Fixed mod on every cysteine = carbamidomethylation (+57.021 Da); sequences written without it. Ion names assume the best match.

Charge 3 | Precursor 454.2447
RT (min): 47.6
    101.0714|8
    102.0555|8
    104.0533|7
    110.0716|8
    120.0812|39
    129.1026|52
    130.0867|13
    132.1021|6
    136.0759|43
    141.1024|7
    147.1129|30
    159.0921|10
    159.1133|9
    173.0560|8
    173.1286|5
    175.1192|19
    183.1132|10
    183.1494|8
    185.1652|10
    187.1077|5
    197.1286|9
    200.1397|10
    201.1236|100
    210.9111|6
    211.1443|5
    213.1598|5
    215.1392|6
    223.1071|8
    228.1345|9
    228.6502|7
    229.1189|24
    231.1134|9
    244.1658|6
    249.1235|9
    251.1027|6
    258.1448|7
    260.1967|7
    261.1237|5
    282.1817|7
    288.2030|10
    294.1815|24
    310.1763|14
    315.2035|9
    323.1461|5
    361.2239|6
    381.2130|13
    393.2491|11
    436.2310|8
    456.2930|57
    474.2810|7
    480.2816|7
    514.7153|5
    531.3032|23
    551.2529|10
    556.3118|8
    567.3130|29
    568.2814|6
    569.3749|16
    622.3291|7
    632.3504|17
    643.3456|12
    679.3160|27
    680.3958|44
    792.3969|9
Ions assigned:
y1 147.11
y2 294.18
y3 393.25
y3²⁺ 197.13
y4 556.31
y5 643.35
b2 229.12
y1-H2O 129.10
y1-NH3 130.09
a2 201.12
Imm-F 120.08
Imm-Y 136.08
ID: DLKPYTSYVFK
Certainty: 0.99
PTMs: none | Chemical formula: C66H97N13O18 | Calculated monoisotopic mass: 1359.7075 Da | Bond coverage: 6 of 10 | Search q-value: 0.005 | Precursor neutral mass: 1359.712 Da

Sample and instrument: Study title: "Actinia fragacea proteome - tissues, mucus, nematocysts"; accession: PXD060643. The biological source of the sample is Actinia fragacea. Conditions of this sample: extract: SDT buffer protein extract, trypsin digest. The proteins were cleaved with trypsin. Recorded with HCD fragmentation (instrument: Q Exactive HF).